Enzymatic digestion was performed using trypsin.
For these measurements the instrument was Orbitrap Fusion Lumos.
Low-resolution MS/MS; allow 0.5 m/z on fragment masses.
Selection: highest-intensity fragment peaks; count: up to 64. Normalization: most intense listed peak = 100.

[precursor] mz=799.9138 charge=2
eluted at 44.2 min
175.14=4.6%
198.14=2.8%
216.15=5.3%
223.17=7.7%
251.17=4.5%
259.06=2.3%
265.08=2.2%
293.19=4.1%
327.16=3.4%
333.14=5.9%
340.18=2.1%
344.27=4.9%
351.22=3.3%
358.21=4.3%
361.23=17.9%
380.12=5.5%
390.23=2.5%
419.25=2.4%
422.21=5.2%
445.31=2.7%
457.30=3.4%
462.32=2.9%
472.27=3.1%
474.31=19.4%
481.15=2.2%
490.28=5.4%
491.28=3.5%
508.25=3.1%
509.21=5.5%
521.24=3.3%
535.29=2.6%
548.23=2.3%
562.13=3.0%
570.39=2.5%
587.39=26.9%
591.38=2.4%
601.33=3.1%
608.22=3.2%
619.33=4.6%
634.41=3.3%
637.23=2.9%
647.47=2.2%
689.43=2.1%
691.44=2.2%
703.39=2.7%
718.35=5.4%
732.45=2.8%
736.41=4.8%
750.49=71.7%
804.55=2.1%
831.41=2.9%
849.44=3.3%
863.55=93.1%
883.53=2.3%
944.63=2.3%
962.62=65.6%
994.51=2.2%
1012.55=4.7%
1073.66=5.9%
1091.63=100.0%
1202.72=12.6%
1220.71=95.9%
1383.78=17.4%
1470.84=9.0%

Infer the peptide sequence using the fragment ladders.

The precursor at m/z 799.9138 with charge 2+ has a neutral mass of 1597.813 Da.

Reading the y ions from the C-terminus, with water plus a proton (19.018) as the start:
y1 175.14: +156.12 = R
y3 474.31: +299.17 = a gap, perhaps L/I + W
y4 587.39: +113.08 = L/I
y5 750.49: +163.10 = Y
y6 863.55: +113.06 = L/I
y7 962.62: +99.07 = V
y8 1091.63: +129.01 = E
y9 1220.71: +129.08 = E
y10 1383.78: +163.07 = Y
y11 1470.84: +87.06 = S
Remainder from the last y ion to MH+: 127.98 = a gap, perhaps K/Q, or A + G

b fragments, read from the N-terminus, starting with one proton (1.007):
b(n) 216.15: +215.14 = a gap, perhaps K/Q + S, or N + T
b(n) 508.25: +292.10 = a gap, perhaps E + Y
b(n) 637.23: +128.98 = E
b(n) 736.41: +99.18 = V
b(n) 849.44: +113.03 = L/I
b(n) 1012.55: +163.11 = Y

Together the steps give <gap 127.98>SYEEVLYL<gap 299.17>R, with each open stretch written as its mass. Mass does not tell L from I, so L stands for either.

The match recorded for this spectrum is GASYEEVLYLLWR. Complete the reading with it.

Gap 127.98 -> GA (128.059)
Gap 299.17 -> LW (299.163)
The whole peptide comes to 1597.814 Da, against 1597.813 measured.

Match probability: 99%
Peak identities:
y1 175.14
y3 474.31
y4 587.39
y5 750.49
y6 863.55
y7 962.62
y8 1091.63
y9 1220.71
y10 1383.78
y11 1470.84
b3 216.15
b5 508.25
b6 637.23
b7 736.41
b8 849.44
b9 1012.55
y2-NH3 344.27
y3-NH3 457.30
y4-NH3 570.39
y5-H2O 732.45
y7-H2O 944.63
y8-H2O 1073.66
y9-H2O 1202.72
b3-H2O 198.14
b5-H2O 490.28
b6-H2O 619.33
b7-H2O 718.35
b8-H2O 831.41
b9-H2O 994.51
a4 351.22
y2 or b4-H2O 361.23